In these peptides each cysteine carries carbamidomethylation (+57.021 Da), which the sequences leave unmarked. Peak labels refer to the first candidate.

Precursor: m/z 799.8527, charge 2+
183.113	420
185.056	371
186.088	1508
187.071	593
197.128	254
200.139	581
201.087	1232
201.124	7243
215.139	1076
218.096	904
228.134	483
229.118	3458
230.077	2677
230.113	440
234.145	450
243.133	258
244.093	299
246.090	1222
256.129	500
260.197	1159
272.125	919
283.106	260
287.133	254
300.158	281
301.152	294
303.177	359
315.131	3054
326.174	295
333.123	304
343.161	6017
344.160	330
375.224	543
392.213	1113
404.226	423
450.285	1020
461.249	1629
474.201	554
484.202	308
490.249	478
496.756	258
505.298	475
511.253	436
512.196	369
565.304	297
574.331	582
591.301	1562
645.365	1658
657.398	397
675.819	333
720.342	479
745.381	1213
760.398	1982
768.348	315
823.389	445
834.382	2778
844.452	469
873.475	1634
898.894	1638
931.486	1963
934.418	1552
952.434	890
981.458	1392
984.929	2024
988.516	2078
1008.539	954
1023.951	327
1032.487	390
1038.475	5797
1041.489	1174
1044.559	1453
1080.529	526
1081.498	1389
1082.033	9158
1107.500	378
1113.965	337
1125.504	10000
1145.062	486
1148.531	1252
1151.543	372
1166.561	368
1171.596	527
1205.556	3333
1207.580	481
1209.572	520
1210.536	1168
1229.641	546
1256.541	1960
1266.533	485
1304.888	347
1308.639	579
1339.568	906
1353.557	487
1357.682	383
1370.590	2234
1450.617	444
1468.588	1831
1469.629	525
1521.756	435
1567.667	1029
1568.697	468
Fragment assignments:
260.197	y2 +LK
375.224	y3 +D
490.249	y4 +D
591.301	y5 +T
720.342	y6 +E
834.382	y7 +N
981.458	y8 +F
1038.475	y9 +G
1125.504	y10 +S
1256.541	y11 +M
1370.590	y12 +N
229.118	b2 +DI
343.161	b3 +N
474.201	b4 +M
1107.500	y10-H2O
1353.557	y12-NH3
201.124	a2
333.123	int(NMS)
Best candidate: DINMSGFNETDDLK (0.99)
Modifications: none; Monoisotopic mass: 1597.6930 Da; Matched intensity: 38%; Bonds covered: 11 of 13; From protein: Plastin-3 (PLS3, P13797); Position in protein: 322-335; Protein's organism: Homo sapiens

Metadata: The analysed material came from Homo sapiens. Experimental condition: run type: fraction series; material: cell lysate tryptic digest; method: 2D SCX-RP UHPLC-MS/MS, short gradients; fraction: SCX 5 mM salt step. MS/MS fragmentation: HCD.